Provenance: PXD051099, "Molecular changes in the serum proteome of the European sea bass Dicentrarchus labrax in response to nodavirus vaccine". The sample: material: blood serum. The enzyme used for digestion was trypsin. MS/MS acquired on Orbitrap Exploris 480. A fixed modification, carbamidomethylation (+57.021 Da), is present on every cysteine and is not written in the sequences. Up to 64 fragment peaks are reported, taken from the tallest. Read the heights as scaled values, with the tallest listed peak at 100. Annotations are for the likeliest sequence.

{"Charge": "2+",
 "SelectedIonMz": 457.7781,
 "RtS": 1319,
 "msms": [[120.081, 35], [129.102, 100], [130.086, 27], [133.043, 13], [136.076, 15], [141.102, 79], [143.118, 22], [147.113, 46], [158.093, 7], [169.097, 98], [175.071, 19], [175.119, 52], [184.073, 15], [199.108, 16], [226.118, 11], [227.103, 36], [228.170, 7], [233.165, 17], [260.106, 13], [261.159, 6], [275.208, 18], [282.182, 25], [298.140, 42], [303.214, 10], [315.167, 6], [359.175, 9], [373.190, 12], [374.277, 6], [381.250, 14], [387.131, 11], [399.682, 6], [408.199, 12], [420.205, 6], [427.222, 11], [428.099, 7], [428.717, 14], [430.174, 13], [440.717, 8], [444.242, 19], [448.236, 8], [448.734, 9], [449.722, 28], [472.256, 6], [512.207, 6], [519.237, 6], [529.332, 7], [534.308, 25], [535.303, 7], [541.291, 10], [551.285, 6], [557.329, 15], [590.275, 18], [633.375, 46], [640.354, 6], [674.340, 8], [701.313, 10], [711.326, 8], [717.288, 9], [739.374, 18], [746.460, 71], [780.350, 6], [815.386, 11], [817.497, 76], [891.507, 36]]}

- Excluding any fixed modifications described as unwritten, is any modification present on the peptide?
  No.

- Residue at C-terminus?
  Residue: lysine (K).

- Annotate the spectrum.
  y1 +K 147.11, y2 +K 275.21, y3 +V 374.28, y4 +C 534.31, y5 +V 633.38, y6 +I 746.46, y7 +A 817.50, b2 +PA 169.10, b3 +I 282.18, b4 +V 381.25, b6 +CV 640.35, y1-H2O 129.10, y1-NH3 130.09, a2 141.10, internal VK 228.17, internal VC 260.11, internal VCV 359.18, internal IVC 373.19, internal IVCV 472.26, C(cam) immonium 133.04

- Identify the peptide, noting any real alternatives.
  PAIVCVKK (high, 99%)